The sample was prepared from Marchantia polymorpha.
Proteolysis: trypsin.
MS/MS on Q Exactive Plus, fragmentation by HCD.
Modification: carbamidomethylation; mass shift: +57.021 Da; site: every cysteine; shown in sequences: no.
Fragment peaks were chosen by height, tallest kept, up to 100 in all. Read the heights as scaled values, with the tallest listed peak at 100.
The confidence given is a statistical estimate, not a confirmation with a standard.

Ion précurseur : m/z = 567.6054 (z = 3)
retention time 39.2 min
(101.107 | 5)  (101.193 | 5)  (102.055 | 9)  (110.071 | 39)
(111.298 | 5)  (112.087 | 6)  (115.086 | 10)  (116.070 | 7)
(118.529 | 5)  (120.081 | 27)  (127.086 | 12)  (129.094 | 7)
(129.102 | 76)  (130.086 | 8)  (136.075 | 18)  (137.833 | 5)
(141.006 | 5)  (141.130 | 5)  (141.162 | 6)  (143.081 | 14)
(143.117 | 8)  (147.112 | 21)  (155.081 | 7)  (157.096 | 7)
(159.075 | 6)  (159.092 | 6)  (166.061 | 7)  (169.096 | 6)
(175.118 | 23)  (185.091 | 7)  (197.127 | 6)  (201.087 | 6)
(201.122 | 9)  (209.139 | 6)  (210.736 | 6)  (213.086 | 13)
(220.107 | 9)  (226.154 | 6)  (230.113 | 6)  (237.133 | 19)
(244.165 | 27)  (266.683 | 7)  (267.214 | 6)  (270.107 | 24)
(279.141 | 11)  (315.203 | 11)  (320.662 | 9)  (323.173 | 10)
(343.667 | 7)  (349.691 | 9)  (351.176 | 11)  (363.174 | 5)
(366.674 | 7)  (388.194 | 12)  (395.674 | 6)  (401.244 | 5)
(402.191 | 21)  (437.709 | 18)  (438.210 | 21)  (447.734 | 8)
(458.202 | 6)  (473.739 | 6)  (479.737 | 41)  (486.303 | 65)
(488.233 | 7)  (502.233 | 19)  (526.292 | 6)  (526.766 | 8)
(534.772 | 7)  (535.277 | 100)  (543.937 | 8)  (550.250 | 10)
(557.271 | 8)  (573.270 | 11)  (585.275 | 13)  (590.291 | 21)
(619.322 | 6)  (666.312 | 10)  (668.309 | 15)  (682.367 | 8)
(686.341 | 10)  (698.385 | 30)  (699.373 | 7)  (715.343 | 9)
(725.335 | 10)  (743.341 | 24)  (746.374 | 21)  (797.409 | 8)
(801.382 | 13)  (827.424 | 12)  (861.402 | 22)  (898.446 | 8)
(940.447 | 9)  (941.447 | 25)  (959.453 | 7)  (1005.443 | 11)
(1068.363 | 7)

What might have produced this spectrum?
1) VHGGSFTGPDGVQM(+15.99)APK 99%

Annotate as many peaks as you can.
y1 (147.112), y2 (244.165), y3 (315.203), y5 (590.291), y7 (746.374), y8 (861.402), y9(2+) (479.737), y16(2+) (801.382), b2 (237.133), b4 (351.176), b5 (438.210), b6 (585.275), b7(2+) (343.667), b8 (743.341), y1-18 (129.102), y1-17 (130.086), y2-18 (226.154), y5-64 (526.292), y5-17 (573.270), y8-64 (797.409), y9-18 (940.447), y9-17 (941.447), y9-64(2+) (447.734), y11-17(2+) (550.250), b7-18 (668.309), b8-18 (725.335), b8-18(2+) (363.174), a2 (209.139), GPD internal (270.107), immonium K (101.107), immonium H (110.071), immonium F (120.081)

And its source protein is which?
Dynamin-type G domain-containing protein (AXG93_1633s1050, A0A176VUA7), residues 573 to 589.

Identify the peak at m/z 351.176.
The peak at m/z 351.176 is b4: the first 4 residues (VHGG), charge 1+.